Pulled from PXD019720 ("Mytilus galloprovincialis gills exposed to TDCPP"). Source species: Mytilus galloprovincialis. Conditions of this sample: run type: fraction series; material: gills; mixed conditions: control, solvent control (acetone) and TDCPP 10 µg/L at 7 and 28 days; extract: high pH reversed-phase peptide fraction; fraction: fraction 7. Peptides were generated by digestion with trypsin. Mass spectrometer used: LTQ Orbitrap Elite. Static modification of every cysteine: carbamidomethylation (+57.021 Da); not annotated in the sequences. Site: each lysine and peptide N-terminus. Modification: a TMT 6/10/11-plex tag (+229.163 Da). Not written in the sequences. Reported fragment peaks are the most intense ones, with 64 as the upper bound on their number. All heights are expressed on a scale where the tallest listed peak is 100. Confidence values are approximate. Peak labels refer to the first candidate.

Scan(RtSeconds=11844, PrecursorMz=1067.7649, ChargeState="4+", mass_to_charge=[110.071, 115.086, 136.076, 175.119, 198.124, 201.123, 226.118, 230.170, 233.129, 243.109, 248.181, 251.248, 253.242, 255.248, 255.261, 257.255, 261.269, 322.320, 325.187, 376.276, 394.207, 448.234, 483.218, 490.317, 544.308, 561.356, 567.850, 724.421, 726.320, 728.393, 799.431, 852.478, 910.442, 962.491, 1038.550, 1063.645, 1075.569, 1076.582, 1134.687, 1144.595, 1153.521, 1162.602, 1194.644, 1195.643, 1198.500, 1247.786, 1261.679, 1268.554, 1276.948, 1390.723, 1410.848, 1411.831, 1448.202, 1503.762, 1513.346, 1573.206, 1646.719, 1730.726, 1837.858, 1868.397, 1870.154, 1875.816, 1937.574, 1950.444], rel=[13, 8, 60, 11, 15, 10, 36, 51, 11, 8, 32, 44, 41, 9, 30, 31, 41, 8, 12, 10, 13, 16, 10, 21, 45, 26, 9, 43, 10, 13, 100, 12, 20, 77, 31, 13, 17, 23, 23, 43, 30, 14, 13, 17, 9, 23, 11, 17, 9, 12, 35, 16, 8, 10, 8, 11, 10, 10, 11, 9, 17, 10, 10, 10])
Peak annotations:
* 376.28 = y1
* 490.32 = y2
* 561.36 = y3
* 724.42 = y4
* 852.48 = y5
* 1038.55 = y6
* 1194.64 = y8
* 544.31 = b3
* 728.39 = b5
* 799.43 = b6
* 962.49 = b7
* 1075.57 = b8
* 1162.60 = b9
* 1261.68 = b10
* 1268.55 = y22-NH3²⁺
* 1144.60 = b9-H2O
* 201.12 = int LS
* 243.11 = int QN
* 110.07 = imm H
* 136.08 = imm Y
* 230.17 = intact tag
* 1195.64 = y8+i
Candidate: GAWPSAYLSVQNVIDCGGAGSCHGGDDIGVWQYANK
Certainty: 90%
Runners-up: n/a
Mods: only the fixed ones | Molecular formula: C181[13C]8H281N49[15N]2O58S2 | Monoisotopic mass: 4267.0257 Da | Error: +1.1 ppm | Taxon: Mytilus galloprovincialis | Neutral mass: 4267.030 Da